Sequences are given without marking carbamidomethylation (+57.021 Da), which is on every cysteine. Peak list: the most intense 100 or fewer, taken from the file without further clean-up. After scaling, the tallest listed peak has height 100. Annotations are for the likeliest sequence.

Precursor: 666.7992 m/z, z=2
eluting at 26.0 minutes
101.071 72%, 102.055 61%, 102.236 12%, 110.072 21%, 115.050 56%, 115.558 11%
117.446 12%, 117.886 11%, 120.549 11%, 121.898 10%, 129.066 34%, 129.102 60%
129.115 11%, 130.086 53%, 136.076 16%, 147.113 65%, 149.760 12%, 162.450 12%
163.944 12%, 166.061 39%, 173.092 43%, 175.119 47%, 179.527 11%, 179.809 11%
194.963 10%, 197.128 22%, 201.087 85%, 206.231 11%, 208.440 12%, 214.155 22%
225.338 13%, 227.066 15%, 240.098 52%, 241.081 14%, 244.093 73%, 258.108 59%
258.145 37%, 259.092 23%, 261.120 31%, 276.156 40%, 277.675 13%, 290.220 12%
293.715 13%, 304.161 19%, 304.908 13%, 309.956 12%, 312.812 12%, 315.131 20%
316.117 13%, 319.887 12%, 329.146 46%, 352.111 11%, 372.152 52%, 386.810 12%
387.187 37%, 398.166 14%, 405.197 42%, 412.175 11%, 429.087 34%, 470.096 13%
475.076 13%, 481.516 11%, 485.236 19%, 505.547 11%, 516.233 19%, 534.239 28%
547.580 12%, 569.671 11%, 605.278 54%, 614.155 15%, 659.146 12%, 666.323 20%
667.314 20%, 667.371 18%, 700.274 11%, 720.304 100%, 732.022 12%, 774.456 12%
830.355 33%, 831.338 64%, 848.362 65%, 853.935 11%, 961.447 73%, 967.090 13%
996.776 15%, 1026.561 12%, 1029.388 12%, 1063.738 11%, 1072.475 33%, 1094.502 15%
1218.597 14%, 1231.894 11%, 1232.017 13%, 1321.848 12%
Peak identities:
- 147.11: y1
- 276.16: y2
- 405.20: y3
- 534.24: y4
- 605.28: y5
- 720.30: y6
- 848.36: y7
- 961.45: y8
- 115.05: b1
- 244.09: b2
- 372.15: b3
- 485.24: b4
- 129.10: y1-H2O
- 130.09: y1-NH3
- 258.15: y2-H2O
- 387.19: y3-H2O
- 516.23: y4-H2O
- 830.36: y7-H2O
- 831.34: y7-NH3
- 1072.48: y9-NH3
- 315.13: internal QDA
- 316.12: internal DAE
- 101.07: immonium Q
- 102.06: immonium E
Putative peptide: [+43.0058]-AEQLQDAEEEK, very strong
Modified residues: carbamylation on the N-terminus
Monoisotopic mass: 1331.5841 Da
Precursor error: -0.2 ppm
Share of listed intensity explained: 48%
Organism: Homo sapiens
Order not fixed by the main ion series: none

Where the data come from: The sample originates from Homo sapiens. The peptides result from digestion with trypsin. Fragmentation = HCD.